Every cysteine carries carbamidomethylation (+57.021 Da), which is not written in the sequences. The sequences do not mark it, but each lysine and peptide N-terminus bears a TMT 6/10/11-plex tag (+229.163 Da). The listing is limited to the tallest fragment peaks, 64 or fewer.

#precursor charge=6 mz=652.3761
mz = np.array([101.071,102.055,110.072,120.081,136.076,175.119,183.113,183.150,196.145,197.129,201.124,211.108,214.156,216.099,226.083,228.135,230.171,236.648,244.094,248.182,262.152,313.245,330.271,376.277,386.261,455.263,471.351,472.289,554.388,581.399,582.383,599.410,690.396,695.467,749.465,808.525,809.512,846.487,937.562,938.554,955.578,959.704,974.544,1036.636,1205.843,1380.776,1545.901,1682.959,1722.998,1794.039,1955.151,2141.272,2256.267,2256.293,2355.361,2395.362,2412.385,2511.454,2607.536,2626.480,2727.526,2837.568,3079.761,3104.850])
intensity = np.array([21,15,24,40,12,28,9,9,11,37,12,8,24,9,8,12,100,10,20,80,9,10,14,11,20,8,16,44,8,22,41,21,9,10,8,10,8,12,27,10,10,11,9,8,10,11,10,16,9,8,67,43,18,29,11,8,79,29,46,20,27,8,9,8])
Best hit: QIKINEVQTDVGVDTKHQTLQGVAFPISR [uncertain]
Peak identities:
mz,ion
175.119,y1 +R
262.152,y2 +S
472.289,y4 +PI
236.648,y4 2+
690.396,y6 +AF
846.487,y8 +GV
974.544,y9 +Q
455.263,y4-NH3
228.135,y4-NH3 2+
1794.039,y14-NH3
101.071,Imm-Q
102.055,Imm-E
110.072,Imm-H
120.081,Imm-F
230.171,tag ion

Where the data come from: The sample is from Homo sapiens. Experimental condition: strain: iPSC line with NKX2-1 GFP and SFTPC tdTomato reporters; material: iPSC-derived alveolar epithelial type 2 cells; genotype: doxycycline-inducible KRAS G12D in AAVS1; extract: whole proteome; tmt mix: doxycycline vs vehicle. Digestion enzyme: trypsin. The instrument in this experiment was Q Exactive HF-X. Charge deconvolution was applied to those fragments whose charge was readable.